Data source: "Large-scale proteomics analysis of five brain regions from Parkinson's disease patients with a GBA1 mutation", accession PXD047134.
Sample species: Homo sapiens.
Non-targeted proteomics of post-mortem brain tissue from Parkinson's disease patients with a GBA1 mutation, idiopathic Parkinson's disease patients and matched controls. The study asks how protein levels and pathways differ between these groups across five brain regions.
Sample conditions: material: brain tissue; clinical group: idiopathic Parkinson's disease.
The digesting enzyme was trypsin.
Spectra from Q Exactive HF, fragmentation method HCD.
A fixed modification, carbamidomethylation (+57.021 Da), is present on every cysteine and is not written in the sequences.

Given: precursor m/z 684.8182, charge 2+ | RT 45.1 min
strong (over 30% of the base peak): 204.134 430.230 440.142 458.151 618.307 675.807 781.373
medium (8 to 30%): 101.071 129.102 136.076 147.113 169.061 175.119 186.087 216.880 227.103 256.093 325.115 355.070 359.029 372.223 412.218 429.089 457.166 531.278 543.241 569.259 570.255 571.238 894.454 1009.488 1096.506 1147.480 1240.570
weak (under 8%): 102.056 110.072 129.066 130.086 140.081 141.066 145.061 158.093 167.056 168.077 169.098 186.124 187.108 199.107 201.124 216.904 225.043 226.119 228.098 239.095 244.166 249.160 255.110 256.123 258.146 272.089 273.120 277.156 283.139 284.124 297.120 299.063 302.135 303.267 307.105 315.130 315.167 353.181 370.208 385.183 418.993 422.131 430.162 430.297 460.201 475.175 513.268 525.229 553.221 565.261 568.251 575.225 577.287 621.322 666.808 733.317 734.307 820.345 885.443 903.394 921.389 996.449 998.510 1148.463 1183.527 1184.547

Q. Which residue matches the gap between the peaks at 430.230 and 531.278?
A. The peaks are 101.048 apart, matching threonine (T) with residue mass 101.048.

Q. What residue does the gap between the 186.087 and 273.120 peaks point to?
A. For a gap of 87.033, the match is serine (S), with residue mass 87.032.

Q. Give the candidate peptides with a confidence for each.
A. QGSSDIYSTPEGK (99%)

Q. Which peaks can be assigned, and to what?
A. y1+ = 147.11, y2+ = 204.13, y4+ = 430.23, y5+ = 531.28, y6+ = 618.31, y7+ = 781.37, y8+ = 894.45, y9+ = 1009.49, y10+ = 1096.51, y12+ = 1240.57, b2+ = 186.09, b3+ = 273.12, b5+ = 475.18, y1-H2O+ = 129.10, y1-NH3+ = 130.09, y2-H2O+ = 186.12, y2-NH3+ = 187.11, y3-H2O+ = 315.17, y4-H2O+ = 412.22, y5-H2O+ = 513.27, b2-H2O+ = 168.08, b2-NH3+ = 169.06, b3-H2O+ = 255.11, b3-NH3+ = 256.09, b5-H2O+ = 457.17, b5-NH3+ = 458.15, b6-H2O+ = 570.26, b6-NH3+ = 571.24, b7-H2O+ = 733.32, b7-NH3+ = 734.31, b8-H2O+ = 820.35, b9-H2O+ = 921.39, b11-H2O+ = 1147.48, b11-NH3+ = 1148.46, a1+ = 101.07, a2+ = 158.09, p-H2O++ = 675.81, internal GS = 145.06, internal TP = 199.11, internal PE = 227.10, internal IY-CO = 249.16, internal IY = 277.16, internal PEG = 284.12, imm E = 102.06, imm Y = 136.08

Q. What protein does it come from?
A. SHC-transforming protein 3 (SHC3, Q92529), residues 400 to 412.